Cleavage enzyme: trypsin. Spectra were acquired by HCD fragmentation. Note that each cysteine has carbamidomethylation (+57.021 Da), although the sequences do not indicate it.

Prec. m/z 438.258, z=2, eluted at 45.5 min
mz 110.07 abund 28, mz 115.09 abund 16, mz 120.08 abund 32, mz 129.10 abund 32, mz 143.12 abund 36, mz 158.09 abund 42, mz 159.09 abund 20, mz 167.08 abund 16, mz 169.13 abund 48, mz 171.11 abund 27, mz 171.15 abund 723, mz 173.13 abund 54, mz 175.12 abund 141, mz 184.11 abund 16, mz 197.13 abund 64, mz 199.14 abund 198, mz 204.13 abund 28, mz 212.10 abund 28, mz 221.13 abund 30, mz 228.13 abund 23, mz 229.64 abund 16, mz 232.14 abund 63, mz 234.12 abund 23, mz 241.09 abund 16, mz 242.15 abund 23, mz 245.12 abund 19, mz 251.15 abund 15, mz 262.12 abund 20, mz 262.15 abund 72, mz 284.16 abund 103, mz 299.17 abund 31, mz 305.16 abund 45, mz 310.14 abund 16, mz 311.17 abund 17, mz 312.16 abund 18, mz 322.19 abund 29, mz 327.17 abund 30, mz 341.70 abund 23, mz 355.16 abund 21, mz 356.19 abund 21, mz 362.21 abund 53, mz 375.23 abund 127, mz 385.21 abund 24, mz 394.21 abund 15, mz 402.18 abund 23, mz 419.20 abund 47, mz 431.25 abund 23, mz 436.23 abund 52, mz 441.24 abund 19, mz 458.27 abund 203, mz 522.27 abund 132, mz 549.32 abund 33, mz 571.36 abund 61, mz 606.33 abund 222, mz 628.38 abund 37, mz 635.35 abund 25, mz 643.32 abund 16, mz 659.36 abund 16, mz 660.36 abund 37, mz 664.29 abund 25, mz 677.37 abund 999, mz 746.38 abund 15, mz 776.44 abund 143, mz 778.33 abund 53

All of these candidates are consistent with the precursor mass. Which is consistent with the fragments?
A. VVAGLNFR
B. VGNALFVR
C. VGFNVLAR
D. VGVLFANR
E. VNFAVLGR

Best fit: A
b and y ions matched in the spectrum: 8 for A, 2 for B, 2 for C, 2 for D and 3 for E.

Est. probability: 99%
Peak labels:
ion	m/z
y6	677.37
a2	171.15
y5	606.33
b2	199.14
y7	776.44
y1	175.12
y3	436.23
y3-NH3	419.20
y2-NH3	305.16
y1-NH3	158.09
internal-VA-CO	143.12
y4	549.32
immonium F	120.08
y2	322.19
internal-VA	171.11
internal-NF-CO	234.12
internal-LN	228.13
internal-AGL	242.15
internal-AGLN	356.19
internal-NF	262.12